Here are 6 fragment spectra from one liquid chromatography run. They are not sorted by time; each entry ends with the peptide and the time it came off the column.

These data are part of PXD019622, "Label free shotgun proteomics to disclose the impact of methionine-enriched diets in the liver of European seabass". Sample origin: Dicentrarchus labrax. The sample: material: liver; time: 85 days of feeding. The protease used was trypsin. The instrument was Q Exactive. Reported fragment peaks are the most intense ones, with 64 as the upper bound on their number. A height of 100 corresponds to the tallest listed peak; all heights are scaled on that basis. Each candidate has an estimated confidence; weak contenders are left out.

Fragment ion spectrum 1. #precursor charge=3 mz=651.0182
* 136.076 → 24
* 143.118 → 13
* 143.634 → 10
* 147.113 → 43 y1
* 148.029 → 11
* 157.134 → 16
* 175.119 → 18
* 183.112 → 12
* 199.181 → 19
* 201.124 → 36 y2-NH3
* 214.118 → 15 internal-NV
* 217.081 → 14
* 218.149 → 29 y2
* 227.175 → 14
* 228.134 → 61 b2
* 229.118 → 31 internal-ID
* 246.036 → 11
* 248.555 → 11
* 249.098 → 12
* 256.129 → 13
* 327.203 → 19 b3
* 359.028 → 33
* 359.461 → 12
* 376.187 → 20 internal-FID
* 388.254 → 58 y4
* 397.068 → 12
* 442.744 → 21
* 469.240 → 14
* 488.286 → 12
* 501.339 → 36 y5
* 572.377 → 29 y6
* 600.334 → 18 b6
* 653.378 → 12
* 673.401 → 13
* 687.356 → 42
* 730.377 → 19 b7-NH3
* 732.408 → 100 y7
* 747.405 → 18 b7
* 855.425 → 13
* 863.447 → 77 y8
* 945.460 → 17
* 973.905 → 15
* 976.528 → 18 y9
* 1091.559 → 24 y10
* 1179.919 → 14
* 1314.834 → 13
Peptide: LNVTTAFIDLMC[+57.0215]ALGLAK (99%)
Retention time: 155.1 min

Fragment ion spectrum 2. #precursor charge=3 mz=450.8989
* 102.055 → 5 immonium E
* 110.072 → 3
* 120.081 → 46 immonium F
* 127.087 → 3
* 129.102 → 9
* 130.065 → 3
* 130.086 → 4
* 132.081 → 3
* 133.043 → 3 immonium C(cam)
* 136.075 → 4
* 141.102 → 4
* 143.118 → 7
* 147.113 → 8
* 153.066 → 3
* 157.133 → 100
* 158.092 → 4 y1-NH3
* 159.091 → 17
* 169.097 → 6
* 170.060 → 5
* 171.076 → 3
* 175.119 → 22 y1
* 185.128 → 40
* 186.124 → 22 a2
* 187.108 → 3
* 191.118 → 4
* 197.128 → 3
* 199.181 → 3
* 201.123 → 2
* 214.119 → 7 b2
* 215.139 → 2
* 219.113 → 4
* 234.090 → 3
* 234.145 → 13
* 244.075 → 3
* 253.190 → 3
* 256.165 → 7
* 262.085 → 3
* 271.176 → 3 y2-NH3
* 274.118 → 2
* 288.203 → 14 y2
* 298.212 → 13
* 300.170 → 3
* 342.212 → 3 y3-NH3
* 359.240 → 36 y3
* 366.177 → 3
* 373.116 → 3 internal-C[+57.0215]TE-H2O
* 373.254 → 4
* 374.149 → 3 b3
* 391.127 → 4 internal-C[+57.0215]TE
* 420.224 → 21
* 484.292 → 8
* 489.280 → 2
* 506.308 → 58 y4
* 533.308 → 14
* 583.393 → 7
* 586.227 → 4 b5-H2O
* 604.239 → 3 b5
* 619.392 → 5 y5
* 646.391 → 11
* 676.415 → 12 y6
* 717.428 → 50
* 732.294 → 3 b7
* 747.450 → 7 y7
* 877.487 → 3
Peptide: NVC[+57.0215]TEAGLFAIR (99%)
Likely co-fragmented peptide: AIALLWSK [z=2] - y1 147.113, b2 185.128, y2 234.145, b3 256.165, y3 420.224, y4 533.308, y5 646.391, y6 717.428
Retention time: 91.4 min

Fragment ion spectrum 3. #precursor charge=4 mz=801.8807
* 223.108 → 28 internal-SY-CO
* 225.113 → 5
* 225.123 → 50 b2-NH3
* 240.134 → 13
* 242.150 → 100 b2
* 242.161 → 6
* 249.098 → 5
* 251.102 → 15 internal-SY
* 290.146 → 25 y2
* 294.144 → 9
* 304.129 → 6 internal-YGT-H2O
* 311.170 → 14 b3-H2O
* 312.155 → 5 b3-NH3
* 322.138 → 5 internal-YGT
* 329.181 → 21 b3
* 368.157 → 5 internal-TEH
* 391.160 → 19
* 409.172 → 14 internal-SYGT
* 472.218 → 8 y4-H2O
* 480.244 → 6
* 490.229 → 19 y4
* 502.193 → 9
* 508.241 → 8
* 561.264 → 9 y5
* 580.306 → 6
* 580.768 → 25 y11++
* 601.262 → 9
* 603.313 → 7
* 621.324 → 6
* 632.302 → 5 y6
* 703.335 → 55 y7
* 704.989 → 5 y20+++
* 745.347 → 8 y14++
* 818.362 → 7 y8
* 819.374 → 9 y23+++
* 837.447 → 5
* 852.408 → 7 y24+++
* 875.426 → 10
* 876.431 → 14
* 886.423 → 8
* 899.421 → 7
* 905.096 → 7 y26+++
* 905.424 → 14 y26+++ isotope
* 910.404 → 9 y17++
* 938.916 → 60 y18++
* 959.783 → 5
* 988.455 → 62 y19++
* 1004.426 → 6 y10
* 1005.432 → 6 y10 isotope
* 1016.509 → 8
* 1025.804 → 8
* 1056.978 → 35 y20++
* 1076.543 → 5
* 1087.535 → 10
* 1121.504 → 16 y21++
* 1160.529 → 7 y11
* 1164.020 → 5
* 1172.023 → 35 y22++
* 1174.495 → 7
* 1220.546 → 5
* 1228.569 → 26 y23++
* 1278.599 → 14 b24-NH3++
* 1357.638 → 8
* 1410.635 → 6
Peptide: LQSYGTVLTEHVGSNELTDRGEDAAAAEDR (99%)
Retention time: 75.0 min

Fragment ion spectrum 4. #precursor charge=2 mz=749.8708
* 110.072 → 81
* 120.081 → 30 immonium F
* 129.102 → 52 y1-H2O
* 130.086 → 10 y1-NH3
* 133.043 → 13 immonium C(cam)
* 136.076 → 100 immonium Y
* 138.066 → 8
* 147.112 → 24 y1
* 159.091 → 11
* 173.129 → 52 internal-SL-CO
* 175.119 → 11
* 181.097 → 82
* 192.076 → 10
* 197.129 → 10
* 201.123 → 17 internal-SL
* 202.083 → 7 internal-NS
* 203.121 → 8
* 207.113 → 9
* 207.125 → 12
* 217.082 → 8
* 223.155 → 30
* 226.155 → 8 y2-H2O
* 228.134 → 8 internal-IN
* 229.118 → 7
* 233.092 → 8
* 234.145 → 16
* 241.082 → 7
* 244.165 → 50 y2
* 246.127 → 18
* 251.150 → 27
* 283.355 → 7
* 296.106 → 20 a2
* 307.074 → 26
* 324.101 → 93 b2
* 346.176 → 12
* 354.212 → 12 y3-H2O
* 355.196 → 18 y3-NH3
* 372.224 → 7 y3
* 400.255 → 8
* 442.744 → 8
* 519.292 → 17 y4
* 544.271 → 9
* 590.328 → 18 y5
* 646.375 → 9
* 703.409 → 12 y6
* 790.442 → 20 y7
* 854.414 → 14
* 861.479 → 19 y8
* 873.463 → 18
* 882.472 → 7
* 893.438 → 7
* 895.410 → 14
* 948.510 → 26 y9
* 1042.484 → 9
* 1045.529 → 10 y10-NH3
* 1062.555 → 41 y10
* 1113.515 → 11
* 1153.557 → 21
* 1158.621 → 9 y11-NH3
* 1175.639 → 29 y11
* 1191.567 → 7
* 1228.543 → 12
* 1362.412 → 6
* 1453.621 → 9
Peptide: YC[+57.0215]INSASLAFQPK (99%)
Retention time: 81.0 min

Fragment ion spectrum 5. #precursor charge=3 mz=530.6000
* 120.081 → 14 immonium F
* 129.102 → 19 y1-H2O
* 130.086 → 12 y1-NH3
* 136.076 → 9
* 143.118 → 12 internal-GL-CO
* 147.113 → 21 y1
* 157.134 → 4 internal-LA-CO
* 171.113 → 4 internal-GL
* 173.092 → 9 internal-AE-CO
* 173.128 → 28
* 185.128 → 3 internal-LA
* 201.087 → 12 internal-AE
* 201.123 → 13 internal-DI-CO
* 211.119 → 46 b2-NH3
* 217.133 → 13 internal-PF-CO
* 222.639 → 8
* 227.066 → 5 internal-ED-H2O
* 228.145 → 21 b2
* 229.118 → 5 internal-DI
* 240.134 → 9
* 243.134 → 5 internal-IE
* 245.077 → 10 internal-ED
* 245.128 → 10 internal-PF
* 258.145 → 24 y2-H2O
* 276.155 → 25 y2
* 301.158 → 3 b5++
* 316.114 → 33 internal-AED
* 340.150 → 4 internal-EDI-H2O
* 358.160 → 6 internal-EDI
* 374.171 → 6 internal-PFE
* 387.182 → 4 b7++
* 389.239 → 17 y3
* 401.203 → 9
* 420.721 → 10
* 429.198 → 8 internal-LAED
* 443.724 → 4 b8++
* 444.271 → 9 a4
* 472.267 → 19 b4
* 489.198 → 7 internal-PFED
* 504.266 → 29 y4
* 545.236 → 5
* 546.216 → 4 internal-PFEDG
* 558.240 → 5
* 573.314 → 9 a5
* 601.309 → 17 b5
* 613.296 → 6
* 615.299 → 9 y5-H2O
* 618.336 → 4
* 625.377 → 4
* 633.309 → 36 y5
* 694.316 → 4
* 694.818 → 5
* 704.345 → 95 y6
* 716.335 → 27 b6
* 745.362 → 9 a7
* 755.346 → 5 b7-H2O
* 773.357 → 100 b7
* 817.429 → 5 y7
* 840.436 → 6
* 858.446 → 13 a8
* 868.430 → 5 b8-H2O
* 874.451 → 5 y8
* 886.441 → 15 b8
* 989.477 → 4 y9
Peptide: ARPFEDGLAEDIEK (99%)
Retention time: 64.9 min

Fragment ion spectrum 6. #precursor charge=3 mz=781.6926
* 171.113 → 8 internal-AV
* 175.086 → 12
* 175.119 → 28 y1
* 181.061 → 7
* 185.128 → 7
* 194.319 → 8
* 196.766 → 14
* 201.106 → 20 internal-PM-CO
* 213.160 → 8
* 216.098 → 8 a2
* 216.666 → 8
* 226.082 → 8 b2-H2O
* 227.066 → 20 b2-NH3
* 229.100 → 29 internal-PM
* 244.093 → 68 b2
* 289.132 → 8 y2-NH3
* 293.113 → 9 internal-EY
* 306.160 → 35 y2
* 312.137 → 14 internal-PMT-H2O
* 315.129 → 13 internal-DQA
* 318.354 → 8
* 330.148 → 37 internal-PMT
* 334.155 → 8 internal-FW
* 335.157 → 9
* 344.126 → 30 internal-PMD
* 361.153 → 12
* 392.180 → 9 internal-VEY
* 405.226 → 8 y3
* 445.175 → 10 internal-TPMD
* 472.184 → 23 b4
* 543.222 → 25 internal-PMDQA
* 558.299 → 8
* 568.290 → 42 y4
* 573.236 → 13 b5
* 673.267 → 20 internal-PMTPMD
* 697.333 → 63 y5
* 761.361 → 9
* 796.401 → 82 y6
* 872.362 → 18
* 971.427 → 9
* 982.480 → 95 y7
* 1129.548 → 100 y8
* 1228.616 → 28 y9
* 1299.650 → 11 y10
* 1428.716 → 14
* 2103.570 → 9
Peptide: DQPMTPMDQAVFWVEYVMR (99%)
Retention time: 155.8 min